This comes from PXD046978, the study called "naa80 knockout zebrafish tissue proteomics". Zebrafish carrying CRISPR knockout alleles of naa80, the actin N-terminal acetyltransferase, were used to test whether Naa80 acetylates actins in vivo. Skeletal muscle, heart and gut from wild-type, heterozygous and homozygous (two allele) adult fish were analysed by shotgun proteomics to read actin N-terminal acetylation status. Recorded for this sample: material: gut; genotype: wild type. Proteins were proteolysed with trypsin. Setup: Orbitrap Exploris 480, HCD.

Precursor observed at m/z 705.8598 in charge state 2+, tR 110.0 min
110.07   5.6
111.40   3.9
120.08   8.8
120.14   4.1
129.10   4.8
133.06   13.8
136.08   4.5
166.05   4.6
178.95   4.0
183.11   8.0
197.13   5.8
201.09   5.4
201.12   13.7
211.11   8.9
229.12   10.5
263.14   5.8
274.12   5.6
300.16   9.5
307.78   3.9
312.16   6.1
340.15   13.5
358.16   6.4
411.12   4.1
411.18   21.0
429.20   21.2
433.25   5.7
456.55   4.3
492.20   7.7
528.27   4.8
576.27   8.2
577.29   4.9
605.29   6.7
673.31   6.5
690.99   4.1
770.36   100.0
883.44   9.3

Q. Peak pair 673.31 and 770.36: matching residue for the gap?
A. The step is 97.05; proline (P) has residue mass 97.05 and matches it.

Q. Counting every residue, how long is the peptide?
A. It has 12 residues.

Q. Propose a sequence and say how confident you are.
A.
- EVEAVIPPHC[Carbamidomethyl]IF (confidence 0.99)

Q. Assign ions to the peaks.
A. 110.07 [Imm-H], 120.08 [Imm-F], 201.09 [int EA], 201.12 [a2], 211.11 [b2-18], 229.12 [b2], 274.12 [int C[Carbamidomethyl]I], 300.16 [int VEA], 340.15 [b3-18], 358.16 [b3], 411.18 [b4-18], 429.20 [b4], 492.20 [int PPHC[Carbamidomethyl]], 528.27 [b5], 605.29 [int PPHC[Carbamidomethyl]I], 673.31 [y5], 770.36 [y6], 883.44 [y7]

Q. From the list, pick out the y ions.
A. y5, y6 and y7.